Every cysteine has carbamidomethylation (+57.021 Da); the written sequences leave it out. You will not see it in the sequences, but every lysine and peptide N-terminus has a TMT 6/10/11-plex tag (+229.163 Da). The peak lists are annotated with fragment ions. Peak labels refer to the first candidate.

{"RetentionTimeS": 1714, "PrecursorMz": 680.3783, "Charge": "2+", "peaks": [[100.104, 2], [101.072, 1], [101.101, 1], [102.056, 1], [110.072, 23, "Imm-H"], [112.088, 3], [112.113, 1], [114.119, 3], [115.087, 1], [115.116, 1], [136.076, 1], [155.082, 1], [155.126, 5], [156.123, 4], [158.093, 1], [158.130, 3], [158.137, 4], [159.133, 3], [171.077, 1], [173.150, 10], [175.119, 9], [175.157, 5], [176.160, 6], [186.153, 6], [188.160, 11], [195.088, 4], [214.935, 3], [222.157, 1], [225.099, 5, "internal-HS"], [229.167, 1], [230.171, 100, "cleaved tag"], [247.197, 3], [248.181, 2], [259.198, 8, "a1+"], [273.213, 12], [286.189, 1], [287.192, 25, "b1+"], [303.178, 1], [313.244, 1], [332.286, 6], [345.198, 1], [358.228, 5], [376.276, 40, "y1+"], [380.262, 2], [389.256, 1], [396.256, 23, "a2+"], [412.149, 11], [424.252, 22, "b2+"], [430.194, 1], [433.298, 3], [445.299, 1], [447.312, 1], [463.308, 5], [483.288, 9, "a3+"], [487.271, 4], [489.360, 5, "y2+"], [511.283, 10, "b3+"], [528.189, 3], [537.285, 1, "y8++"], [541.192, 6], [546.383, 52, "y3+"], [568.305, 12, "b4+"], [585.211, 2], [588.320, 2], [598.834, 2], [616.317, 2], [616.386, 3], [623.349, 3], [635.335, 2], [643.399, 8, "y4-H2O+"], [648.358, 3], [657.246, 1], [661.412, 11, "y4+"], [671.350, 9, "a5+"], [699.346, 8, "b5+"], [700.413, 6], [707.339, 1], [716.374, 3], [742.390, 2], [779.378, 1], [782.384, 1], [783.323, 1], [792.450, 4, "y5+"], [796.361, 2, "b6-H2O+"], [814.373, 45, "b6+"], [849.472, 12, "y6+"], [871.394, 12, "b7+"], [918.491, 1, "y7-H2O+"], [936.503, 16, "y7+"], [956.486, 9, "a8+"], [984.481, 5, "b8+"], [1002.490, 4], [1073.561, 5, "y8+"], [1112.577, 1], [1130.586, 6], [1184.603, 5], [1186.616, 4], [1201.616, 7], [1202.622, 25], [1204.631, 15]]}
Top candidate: GHSGMDGLK [confident]
PTMs: only the fixed ones | Chemical formula: C52[13C]8H100N14[15N]2O17S | Theoretical neutral mass: 1358.7382 Da | Precursor error: +2.8 ppm | Matched intensity: 64% | Bond coverage: 8 of 8 | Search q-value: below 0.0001 | Taxon: Mus musculus | Measured neutral mass: 1358.742 Da | Stretches of unproven order: none

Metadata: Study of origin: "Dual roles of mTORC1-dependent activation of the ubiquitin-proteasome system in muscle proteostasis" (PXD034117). Material from Mus musculus was analysed. Sample details: material: skeletal muscle. The peptides come from proteins digested with trypsin. Spectra from Q Exactive HF.